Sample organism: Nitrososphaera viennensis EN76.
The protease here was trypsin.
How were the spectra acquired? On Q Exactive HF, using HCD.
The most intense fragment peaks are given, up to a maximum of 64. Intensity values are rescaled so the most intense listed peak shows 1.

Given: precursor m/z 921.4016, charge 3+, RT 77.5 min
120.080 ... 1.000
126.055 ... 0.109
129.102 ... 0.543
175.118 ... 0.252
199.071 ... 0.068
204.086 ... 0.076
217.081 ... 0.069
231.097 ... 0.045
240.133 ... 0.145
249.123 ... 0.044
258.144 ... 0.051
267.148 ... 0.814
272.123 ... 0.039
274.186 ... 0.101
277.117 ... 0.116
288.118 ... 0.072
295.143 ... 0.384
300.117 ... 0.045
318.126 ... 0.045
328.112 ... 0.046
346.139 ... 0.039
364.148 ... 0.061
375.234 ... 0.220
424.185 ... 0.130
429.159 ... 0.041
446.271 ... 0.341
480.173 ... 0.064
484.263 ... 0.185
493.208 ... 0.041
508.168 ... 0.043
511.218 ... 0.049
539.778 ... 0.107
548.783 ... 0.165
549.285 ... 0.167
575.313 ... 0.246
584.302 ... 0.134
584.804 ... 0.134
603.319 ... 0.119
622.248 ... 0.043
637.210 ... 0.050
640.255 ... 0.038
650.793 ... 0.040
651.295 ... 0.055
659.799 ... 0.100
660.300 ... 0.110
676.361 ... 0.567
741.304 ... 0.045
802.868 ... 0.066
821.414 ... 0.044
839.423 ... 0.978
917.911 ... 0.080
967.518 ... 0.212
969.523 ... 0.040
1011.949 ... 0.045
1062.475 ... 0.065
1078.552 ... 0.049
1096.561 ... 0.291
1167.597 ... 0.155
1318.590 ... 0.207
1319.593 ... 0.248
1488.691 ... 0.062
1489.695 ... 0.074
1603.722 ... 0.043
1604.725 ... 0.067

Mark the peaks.
* 175.118 = y1 +R
* 274.186 = y2 +V
* 375.234 = y3 +T
* 446.271 = y4 +A
* 575.313 = y5 +E
* 676.361 = y6 +T
* 839.423 = y7 +Y
* 967.518 = y8 +K
* 484.263 = y8^2+
* 1096.561 = y9 +E
* 548.783 = y9^2+
* 1167.597 = y10 +A
* 584.302 = y10^2+
* 1318.590 = y11 +C(+47.98)
* 659.799 = y11^2+
* 1488.691 = y13 +GI
* 1603.722 = y14 +D
* 295.143 = b2 +FF
* 424.185 = b3 +E
* 511.218 = b4 +S
* 640.255 = b5 +E
* 741.304 = b6 +T
* 821.414 = y7-H2O
* 1078.552 = y9-H2O
* 539.778 = y9-H2O^2+
* 650.793 = y11-H2O^2+
* 493.208 = b4-H2O
* 622.248 = b5-H2O
* 267.148 = a2
* 199.071 = ES-H2O internal
* 217.081 = ES internal
* 231.097 = ET internal
* 240.133 = EK-H2O internal
* 249.123 = FE-CO internal
* 258.144 = EK internal
* 277.117 = FE internal
* 300.117 = SET-H2O internal
* 318.126 = SET internal
* 346.139 = FES-H2O internal
* 364.148 = FES internal
* 480.173 = C(+47.98)AEK internal
* 120.080 = F immonium
* 549.285 = y9^2+ isotope
* 584.804 = y10^2+ isotope
* 651.295 = y11-H2O^2+ isotope
* 660.300 = y11^2+ isotope
* 1319.593 = y11 isotope
* 1489.695 = y13 isotope
* 1604.725 = y14 isotope

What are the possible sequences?
* FFESETSTTEDGIC(+47.98)AEKYTEATVR [0.90]

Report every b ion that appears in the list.
b2, b3, b4, b5 and b6.